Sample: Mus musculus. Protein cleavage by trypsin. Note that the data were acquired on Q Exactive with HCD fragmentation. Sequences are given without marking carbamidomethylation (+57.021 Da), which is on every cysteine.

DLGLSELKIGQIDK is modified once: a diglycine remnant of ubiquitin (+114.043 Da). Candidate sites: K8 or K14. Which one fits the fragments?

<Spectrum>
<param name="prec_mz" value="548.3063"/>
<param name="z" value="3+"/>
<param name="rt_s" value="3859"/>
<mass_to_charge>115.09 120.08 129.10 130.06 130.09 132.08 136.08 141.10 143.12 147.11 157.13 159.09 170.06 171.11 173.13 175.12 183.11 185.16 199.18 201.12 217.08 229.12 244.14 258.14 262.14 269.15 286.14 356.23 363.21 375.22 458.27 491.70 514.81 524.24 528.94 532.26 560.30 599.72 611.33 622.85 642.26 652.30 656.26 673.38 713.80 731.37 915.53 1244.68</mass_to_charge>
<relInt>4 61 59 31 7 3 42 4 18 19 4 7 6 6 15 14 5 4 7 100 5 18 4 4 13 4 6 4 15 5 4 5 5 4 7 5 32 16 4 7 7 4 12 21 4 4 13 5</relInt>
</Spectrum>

The site is K8, and the peptide is written DLGLSELK(+114.04)IGQIDK. The signal assigned to y1 at 147.11, y5 at 560.30 and y6 at 673.38 is compatible with K8 and not with K14.

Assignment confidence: 99%
Matched peaks: 129.10 -> y1-H2O, 130.09 -> y1-NH3, 147.11 -> y1, 201.12 -> a2, 229.12 -> b2, 258.14 -> a3, 262.14 -> y2, 286.14 -> b3, 375.22 -> y3, 458.27 -> y7^2, 514.81 -> y8^2, 560.30 -> y5, 622.85 -> y10^2, 673.38 -> y6, 915.53 -> y7, 1244.68 -> y10